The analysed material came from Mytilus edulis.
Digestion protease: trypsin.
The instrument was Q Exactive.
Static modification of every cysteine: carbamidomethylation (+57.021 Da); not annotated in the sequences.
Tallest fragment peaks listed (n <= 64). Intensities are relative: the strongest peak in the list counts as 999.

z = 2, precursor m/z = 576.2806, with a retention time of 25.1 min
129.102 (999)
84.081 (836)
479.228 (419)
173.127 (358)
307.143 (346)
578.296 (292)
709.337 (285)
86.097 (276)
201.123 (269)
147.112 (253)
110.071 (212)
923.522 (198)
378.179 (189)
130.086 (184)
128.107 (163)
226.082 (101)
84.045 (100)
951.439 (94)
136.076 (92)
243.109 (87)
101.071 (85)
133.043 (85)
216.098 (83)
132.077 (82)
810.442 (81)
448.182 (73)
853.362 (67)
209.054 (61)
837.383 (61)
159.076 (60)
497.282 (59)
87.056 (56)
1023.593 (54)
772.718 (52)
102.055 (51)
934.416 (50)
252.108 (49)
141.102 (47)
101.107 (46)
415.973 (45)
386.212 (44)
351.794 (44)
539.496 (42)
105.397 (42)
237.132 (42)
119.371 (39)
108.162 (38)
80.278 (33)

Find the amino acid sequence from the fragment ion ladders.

The 2+ precursor ion, m/z 576.2806, has neutral mass 1150.547 Da.

From a start of water plus a proton (19.018), the y ions read from the C-terminal end:
y1 147.112: +128.094 = K
y2 307.143: +160.031 = C(+57.02)
y3 378.179: +71.036 = A
y4 479.228: +101.049 = T
y5 578.296: +99.068 = V
y6 709.337: +131.041 = M
y8 951.439: +242.102 = a gap that may be N + Q (this step gives no order)
MH+ - last y ion: 200.11 = a gap that may be L/I + S, or T + V (this step gives no order)

These steps get as far as [200.11 Da][242.102 Da]MVTACK, leaving the gaps open.

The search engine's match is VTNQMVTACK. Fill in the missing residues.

200.11 Da is VT, whose residues add up to 200.116.
242.102 Da is NQ, whose residues add up to 242.102.
The whole peptide comes to 1150.547 Da, against 1150.547 measured.

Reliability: 99%
What each peak is: 84.045 -> imm Q-NH3, 84.081 -> imm K-NH3, 87.056 -> imm N, 101.071 -> imm Q, 101.107 -> imm K, 129.102 -> y1-H2O, 130.086 -> y1-NH3, 133.043 -> imm C(cam), 147.112 -> y1, 173.127 -> a2, 201.123 -> b2, 307.143 -> y2, 378.179 -> y3, 479.228 -> y4, 578.296 -> y5, 709.337 -> y6, 934.416 -> y8-NH3, 951.439 -> y8